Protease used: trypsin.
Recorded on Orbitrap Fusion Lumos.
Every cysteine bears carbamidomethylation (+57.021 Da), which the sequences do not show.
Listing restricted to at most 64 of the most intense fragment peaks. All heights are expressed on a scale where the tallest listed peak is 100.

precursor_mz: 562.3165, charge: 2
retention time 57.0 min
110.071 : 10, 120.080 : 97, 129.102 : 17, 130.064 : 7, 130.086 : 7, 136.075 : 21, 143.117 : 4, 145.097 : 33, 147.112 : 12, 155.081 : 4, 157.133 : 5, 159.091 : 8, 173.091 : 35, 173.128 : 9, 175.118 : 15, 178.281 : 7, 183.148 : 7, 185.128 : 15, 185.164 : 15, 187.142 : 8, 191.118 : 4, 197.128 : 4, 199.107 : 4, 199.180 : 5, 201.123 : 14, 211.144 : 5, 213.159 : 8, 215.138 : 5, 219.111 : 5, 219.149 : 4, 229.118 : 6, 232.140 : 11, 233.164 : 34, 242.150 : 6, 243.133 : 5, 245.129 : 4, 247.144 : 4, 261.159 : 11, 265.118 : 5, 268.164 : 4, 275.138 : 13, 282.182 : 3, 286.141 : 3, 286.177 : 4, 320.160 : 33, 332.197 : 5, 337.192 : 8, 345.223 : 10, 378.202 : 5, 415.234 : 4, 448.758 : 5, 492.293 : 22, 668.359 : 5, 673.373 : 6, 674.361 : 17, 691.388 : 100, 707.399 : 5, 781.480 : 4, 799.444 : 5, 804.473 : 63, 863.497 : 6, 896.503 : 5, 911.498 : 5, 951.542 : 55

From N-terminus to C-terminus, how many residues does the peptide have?
The peptide is 10 residues long.

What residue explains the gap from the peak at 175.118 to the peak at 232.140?
For a gap of 57.022, the match is glycine (G), with residue mass 57.021.

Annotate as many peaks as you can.
175.118 (y1 +R) | 232.140 (y2 +G) | 345.223 (y3 +L) | 492.293 (y4 +F) | 691.388 (y6 +QA) | 804.473 (y7 +L) | 951.542 (y8 +F) | 173.091 (b2 +TA) | 320.160 (b3 +F) | 674.361 (y6-NH3) | 155.081 (b2-H2O) | 415.234 (b4-H2O) | 145.097 (a2) | 191.118 (int(AF-CO)) | 219.111 (int(AF)) | 233.164 (int(FL-CO)) | 242.150 (int(LQ)) | 261.159 (int(FL)) | 332.197 (int(AFL)) | 120.080 (immonium F)

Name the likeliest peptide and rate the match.
TAFLQAFLGR
Confidence in the match: high

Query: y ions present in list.
y1, y2, y3, y4, y6, y7 and y8.